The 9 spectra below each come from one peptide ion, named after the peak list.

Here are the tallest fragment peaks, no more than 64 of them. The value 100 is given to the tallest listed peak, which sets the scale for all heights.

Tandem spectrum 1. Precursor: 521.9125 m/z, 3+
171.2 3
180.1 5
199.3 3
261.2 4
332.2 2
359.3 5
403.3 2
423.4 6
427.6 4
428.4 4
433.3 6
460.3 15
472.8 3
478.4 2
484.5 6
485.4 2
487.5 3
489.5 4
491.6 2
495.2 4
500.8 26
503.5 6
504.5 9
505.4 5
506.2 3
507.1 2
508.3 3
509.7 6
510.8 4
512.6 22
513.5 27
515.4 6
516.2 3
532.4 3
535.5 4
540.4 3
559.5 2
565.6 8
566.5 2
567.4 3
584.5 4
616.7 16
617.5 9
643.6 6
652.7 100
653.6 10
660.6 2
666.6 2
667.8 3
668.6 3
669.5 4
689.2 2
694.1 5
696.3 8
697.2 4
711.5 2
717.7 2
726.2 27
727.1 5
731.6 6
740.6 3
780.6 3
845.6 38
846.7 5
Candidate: IM[Oxidation]AYSELAEHNNR (0.99)
Mods: oxidation on M2
Mass error: +0.6 ppm
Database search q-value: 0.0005
Neutral mass: 1562.716 Da
Order not fixed by the main ion series: S5-E9, N11-R13
Assigned peaks: y11(2+) (652.7) | y12(2+) (726.2) | b9(2+) (512.6) | y10(2+) (616.7) | b2 (261.2) | b4 (495.2) | y4 (540.4) | y3 (403.3) | b3 (332.2)

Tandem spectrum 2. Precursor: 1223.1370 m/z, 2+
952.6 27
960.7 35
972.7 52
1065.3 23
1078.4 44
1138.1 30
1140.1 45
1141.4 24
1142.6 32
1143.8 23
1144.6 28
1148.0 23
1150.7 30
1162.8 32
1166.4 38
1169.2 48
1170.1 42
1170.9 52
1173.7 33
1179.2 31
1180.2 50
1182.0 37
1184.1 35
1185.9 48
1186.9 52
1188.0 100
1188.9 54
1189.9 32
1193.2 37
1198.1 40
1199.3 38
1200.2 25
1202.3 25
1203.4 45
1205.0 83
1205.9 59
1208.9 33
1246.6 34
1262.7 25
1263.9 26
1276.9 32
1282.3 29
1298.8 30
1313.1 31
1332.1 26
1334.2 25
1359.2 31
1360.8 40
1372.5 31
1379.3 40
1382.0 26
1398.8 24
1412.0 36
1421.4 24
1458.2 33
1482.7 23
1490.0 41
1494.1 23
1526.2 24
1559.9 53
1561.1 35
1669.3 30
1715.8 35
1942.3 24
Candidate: IIDAIHNGSLLEANYSETPIFK (0.90)
Mods: none
Mass error: +0.3 ppm
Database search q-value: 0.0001
Neutral mass: 2444.259 Da
Order not fixed by the main ion series: I1-I5, H6-N7, G8-L10, A13-T18, P19-K22
Assigned peaks: y12 (1412.0) | y17(2+) (960.7) | b12 (1276.9) | y11 (1298.8) | y15 (1669.3) | b18 (1942.3) | b11 (1148.0)

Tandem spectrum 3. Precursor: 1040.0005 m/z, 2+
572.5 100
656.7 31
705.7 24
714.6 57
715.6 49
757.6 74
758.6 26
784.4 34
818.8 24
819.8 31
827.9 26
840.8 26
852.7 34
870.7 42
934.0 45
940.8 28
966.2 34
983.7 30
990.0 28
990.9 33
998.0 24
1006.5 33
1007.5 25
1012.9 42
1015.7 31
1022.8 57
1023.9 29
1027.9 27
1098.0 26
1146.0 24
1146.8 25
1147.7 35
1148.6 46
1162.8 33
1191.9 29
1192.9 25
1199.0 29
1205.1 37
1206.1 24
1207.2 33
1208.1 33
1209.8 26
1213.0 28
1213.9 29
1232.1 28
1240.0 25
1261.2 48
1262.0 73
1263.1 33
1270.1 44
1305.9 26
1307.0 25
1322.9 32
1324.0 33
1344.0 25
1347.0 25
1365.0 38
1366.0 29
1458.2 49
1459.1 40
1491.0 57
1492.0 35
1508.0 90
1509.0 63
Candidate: AGTMEVFMDNLLGQPDNVK (0.90)
Mods: none
Mass error: +2.5 ppm
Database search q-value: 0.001
Neutral mass: 2077.986 Da
Order not fixed by the main ion series: A1-V6, D9-N10, G13-Q14, P15-K19
Assigned peaks: y5 (572.5) | b14 (1508.0) | y7 (757.6) | b14 13C (1509.0) | y13 (1491.0) | y8 (870.7) | y13 13C (1492.0) | b12 13C (1324.0) | b12 (1322.9) | y9 (983.7) | y11 (1213.0) | b12-NH3 (1305.9) | y7 13C (758.6) | b11 (1209.8) | b12-NH3 13C (1307.0) | y12 (1344.0)

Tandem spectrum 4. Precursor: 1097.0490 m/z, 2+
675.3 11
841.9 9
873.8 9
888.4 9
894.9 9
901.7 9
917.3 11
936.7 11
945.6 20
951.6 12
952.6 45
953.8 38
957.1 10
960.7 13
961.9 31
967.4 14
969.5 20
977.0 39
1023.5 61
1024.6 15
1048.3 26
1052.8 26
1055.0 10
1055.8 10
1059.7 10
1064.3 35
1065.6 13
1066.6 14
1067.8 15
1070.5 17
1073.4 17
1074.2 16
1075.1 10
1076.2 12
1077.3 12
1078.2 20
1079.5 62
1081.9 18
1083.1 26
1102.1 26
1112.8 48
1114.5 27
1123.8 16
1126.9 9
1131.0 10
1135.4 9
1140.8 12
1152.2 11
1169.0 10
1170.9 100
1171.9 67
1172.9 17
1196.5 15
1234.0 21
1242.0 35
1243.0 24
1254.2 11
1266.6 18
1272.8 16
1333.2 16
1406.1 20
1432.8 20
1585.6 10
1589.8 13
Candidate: [Acetyl]-M[Oxidation]DLGEANYAPLSPLVFLER (0.90)
Mods: acetylation on the N-terminus and oxidation on M1
Mass error: +0.5 ppm
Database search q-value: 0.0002
Neutral mass: 2192.083 Da
Order not fixed by the main ion series: M1-Y8, P10-L11, P13-R19
Assigned peaks: y10 (1170.9) | y10 13C (1171.9) | b9 (1023.5) | b8 (952.6) | y11 (1242.0) | y11 13C (1243.0) | b11 (1234.0) | b9 13C (1024.6) | y8 (960.7) | y7 (873.8)

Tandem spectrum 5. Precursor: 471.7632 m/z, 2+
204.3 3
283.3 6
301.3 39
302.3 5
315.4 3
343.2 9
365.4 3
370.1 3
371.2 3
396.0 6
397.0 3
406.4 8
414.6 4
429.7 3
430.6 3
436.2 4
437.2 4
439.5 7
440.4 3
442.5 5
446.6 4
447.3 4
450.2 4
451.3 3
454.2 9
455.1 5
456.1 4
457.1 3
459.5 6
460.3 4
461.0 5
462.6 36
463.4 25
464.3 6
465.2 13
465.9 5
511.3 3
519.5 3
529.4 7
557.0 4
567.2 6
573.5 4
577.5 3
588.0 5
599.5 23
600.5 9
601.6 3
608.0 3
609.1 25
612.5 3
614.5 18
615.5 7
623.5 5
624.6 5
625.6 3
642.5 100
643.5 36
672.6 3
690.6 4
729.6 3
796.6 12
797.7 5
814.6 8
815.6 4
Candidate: RGPMSLPGK (0.99)
Mods: none
Mass error: +0.2 ppm
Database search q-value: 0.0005
Neutral mass: 941.512 Da
Order not fixed by the main ion series: R1-G2, P3-M4
Assigned peaks: b6 (642.5) | y3 (301.3) | precursor-H2O(2+) (462.6) | b6 13C (643.5) | y6-H2O or a6 (614.5) | b8 (796.6) | b5 (529.4) | b4 (442.5) | b8 13C (797.7) | y2 (204.3) | b5-H2O (511.3) | y7 (729.6)

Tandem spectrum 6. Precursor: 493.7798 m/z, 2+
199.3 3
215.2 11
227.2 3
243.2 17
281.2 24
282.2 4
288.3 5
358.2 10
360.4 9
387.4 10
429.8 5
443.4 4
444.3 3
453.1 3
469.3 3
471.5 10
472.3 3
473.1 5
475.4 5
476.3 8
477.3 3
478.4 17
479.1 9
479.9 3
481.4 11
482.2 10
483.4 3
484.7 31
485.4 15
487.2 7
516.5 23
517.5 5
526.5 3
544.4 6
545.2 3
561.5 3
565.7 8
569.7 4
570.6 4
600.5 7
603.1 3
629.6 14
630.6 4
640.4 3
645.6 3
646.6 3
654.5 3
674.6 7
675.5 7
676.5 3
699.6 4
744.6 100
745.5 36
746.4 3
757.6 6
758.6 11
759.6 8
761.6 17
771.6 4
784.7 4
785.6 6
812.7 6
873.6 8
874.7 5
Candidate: LEDLEVLR (0.99)
Mods: none
Mass error: +0.6 ppm
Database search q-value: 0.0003
Neutral mass: 985.545 Da
Order not fixed by the main ion series: none
Assigned peaks: y6 (744.6) | y6 13C (745.5) | precursor-H2O(2+) (484.7) | y4 (516.5) | b2 (243.2) | y5 (629.6) | a2 (215.2) | b4 (471.5) | b3 (358.2) | y3 (387.4) | y7 (873.6) | b5 (600.5) | b7 (812.7) | y7 13C (874.7) | y4 13C (517.5) | y2 (288.3) | y5 13C (630.6) | b6 (699.6) | a4 (443.4) | b4 13C (472.3)

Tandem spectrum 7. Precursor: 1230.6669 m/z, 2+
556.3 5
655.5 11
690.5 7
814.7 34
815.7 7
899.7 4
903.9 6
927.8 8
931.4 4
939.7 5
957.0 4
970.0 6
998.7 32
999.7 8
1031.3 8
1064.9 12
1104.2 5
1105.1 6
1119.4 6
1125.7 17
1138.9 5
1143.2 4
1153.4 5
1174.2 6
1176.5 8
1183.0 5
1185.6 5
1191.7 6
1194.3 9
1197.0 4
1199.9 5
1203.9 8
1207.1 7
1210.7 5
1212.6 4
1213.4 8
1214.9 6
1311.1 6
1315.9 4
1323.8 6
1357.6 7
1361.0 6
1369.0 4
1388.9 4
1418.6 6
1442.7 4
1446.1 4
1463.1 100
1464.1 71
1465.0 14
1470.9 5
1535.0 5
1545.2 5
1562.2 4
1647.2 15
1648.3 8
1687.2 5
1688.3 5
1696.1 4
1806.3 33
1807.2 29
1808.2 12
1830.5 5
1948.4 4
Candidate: EAAVAAAAPFVPPNLNLPPSLASSR (0.90)
Mods: none
Mass error: +0.8 ppm
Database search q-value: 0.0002
Neutral mass: 2459.319 Da
Order not fixed by the main ion series: E1-A6, P9-F10, P12-N16, P18-R25
Assigned peaks: y14 (1463.1) | y14 13C (1464.1) | y8 (814.7) | y17 (1806.3) | b11 (998.7) | y17 13C (1807.2) | b17 (1647.2) | b8 (655.5) | y9 (927.8) | b17 13C (1648.3) | b11 13C (999.7) | y8 13C (815.7) | y17(2+) (903.9) | y15-NH3 (1545.2) | y19 (1948.4) | y14-NH3 (1446.1) | b10 (899.7) | y15 (1562.2)

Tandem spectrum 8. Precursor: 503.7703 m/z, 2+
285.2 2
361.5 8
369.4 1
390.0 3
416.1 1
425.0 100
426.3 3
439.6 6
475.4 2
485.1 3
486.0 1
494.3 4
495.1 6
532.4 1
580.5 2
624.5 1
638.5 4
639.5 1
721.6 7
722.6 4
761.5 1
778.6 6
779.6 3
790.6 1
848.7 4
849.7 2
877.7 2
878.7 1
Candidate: SAPIYTQAR (0.98)
Mods: none
Mass error: +1.7 ppm
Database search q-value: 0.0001
Neutral mass: 1005.526 Da
Order not fixed by the main ion series: S1-A2, P3-I4, T6-Q7, A8-R9
Assigned peaks: y7(2+) (425.0) | precursor-H2O(2+) (495.1) | y7 (848.7) | y5 (638.5) | y4 (475.4) | y7 13C (849.7) | b5 (532.4) | y5 13C (639.5) | b7 (761.5) | b4 (369.4)

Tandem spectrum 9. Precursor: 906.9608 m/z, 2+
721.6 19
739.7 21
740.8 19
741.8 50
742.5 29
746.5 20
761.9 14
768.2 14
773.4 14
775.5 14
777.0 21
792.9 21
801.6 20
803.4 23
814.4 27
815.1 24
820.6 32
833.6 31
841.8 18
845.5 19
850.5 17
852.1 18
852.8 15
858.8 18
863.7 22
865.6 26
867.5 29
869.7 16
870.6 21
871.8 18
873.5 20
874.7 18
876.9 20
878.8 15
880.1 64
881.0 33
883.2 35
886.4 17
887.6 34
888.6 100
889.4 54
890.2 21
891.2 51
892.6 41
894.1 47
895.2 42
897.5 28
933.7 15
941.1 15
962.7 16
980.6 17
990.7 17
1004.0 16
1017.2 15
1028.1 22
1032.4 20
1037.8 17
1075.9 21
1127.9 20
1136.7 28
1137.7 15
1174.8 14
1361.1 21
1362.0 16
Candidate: ANPVAGEVLESNAGESLR (0.90)
Mods: none
Mass error: +3.1 ppm
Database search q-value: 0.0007
Neutral mass: 1811.907 Da
Order not fixed by the main ion series: A1-E7, V8-E10, N12-R18
Assigned peaks: y8 (833.6) | y7 (746.5) | b10 (980.6) | y11 (1174.8)

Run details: Organism of origin: Selaginella moellendorffii. Enzymatic digestion was performed using trypsin. Source instrument: Orbitrap Fusion Lumos. Expect fragment mass errors of up to 0.5 m/z.